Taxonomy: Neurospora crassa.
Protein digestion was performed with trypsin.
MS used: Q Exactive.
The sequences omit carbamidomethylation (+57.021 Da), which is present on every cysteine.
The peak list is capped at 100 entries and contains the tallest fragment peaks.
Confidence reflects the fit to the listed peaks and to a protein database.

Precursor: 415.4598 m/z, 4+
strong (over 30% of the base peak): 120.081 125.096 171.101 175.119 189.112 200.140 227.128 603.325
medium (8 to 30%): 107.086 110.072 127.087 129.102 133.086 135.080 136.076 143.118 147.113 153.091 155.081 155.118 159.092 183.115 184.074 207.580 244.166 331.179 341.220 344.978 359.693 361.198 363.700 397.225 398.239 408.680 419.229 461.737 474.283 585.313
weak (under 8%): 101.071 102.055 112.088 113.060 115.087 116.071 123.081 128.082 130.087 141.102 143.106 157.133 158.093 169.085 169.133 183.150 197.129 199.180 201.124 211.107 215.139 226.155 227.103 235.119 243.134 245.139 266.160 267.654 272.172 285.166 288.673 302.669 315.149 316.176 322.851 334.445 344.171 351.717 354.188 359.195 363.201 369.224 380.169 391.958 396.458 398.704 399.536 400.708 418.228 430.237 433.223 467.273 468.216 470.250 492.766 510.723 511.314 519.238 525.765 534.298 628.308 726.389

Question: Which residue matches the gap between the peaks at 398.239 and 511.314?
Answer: A difference of 113.075 is observed; it matches leucine or isoleucine (L/I), residue mass 113.084.

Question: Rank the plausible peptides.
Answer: RQS(+79.97)IHGGFGQLGPPK
How sure: firm
Could also be: none

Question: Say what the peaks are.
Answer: 120.081 (imm(F)), 129.102 (y(1)-H2O), 110.072 (imm(H)), 398.239 (y(4)), 244.166 (y(2)), 341.220 (y(3)), 359.693 (b(7)-H3PO4(2+)), 147.113 (y(1)), 408.680 (b(7)(2+)), 461.737 (b(9)-H3PO4(2+)), 331.179 (b(6)-H3PO4(2+)), 467.273 (b(4)-H3PO4), 112.088 (imm(R-NH3)), 130.087 (y(1)-NH3), 510.723 (b(9)(2+)), 101.071 (imm(Q)), 226.155 (y(2)-H2O), 302.669 (b(5)-H3PO4(2+)), 380.169 (b(6)(2+)), 511.314 (y(5)), 354.188 (b(3)-H3PO4), 433.223 (b(8)-H3PO4(2+)), 525.765 (b(10)-H3PO4(2+)), 285.166 (b(2))

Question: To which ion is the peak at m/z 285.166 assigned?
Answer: For m/z 285.166, the assignment is b(2): the first 2 residues (RQ), charge 1+.

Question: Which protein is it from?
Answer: MHD domain-containing protein (NCU04427, Q7RZ47), residues 309 to 323.

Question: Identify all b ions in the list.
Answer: b2, b6, b7 and b9.